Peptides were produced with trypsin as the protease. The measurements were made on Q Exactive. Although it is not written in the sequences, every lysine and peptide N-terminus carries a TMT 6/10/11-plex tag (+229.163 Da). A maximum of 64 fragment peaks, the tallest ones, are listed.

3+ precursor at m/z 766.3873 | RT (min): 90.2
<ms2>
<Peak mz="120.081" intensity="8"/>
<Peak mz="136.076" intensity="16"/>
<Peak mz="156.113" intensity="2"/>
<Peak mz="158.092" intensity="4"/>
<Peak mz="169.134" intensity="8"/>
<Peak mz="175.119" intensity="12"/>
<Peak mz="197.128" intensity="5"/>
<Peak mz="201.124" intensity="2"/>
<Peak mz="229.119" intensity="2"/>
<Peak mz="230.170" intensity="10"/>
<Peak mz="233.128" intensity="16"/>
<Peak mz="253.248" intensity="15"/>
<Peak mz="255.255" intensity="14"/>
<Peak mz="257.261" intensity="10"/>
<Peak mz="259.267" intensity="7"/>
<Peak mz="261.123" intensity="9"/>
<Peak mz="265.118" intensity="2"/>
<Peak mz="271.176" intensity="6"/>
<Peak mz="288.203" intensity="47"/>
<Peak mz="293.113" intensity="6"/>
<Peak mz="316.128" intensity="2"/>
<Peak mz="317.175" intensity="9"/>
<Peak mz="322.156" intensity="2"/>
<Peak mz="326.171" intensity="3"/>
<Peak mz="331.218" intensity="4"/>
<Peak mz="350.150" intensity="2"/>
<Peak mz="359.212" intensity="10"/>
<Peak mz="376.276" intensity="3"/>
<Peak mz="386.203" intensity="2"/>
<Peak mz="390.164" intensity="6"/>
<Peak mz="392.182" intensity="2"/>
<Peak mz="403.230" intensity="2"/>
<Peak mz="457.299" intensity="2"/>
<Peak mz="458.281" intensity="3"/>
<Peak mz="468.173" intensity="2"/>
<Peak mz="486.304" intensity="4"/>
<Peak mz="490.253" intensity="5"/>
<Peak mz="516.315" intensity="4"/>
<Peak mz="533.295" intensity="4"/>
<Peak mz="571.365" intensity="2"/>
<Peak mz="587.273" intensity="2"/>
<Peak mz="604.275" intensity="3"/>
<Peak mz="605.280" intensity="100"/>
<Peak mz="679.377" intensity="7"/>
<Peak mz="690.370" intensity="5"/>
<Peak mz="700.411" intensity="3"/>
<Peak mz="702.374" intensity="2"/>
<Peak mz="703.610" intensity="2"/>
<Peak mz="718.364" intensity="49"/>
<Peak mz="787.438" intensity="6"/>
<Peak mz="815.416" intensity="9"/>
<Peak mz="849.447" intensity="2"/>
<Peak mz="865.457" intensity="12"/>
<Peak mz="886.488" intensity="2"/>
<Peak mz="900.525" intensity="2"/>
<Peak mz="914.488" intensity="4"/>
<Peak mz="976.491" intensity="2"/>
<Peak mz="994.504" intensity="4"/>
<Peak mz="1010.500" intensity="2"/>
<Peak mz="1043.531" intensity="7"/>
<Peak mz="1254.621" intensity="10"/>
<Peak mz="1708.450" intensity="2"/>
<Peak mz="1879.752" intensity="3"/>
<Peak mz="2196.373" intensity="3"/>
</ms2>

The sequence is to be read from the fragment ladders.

The precursor ion at m/z 766.3873 carries charge 3+, so its neutral mass is 2296.140 Da.

The y series is read from the C-terminus and starts from water plus a proton (19.018):
y1 175.119: +156.101 = R
y2 288.203: +113.084 = L/I
y3 403.230: +115.027 = D
y4 516.315: +113.085 = L/I
y5 679.377: +163.062 = Y
y6 865.457: +186.080 = W
y7 994.504: +129.047 = E
y9 1254.621: +260.117 = possibly L/I + M(+15.99), or P + Y (order not shown)
Last y ion to whole peptide (MH+): 1042.53 = an unread stretch

b ions, from the N-terminus, starting at a proton (1.007):
b1 359.212: +358.205 = E with the terminal +229.16
b2 490.253: +131.041 = M
b3 605.280: +115.027 = D
b4 718.364: +113.084 = L/I
b5 815.416: +97.052 = P
b6 914.488: +99.072 = V
b7 1043.531: +129.043 = E

That gives EMDLPVE(260.117 Da)EWYLDLR; these steps do not settle the rest. Read L as L or I.

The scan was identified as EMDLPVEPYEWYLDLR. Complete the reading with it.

- PY: calculated 260.116, observed 260.117
Its calculated mass is 2296.129 Da, and the precursor gives 2296.140.

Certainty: very strong
Assigned peaks:
175.119  y1 +R
288.203  y2 +L
403.230  y3 +D
516.315  y4 +L
679.377  y5 +Y
865.457  y6 +W
994.504  y7 +E
1254.621  y9 +PY
359.212  b1 +E
490.253  b2 +M
605.280  b3 +D
718.364  b4 +L
815.416  b5 +P
914.488  b6 +V
1043.531  b7 +E
158.092  y1-17
271.176  y2-17
386.203  y3-17
976.491  y7-18
587.273  b3-18
331.218  a1
690.370  a4
886.488  a6
169.134  internal PV-28
197.128  internal PV
201.124  internal DL-28
229.119  internal DL
233.128  internal PY-28
261.123  internal PY
265.118  internal YE-28
293.113  internal YE
316.128  internal EW
322.156  internal WY-28
326.171  internal DLP
350.150  internal WY
390.164  internal EPY
392.182  internal YLD
136.076  imm(Y)
230.170  cleaved tag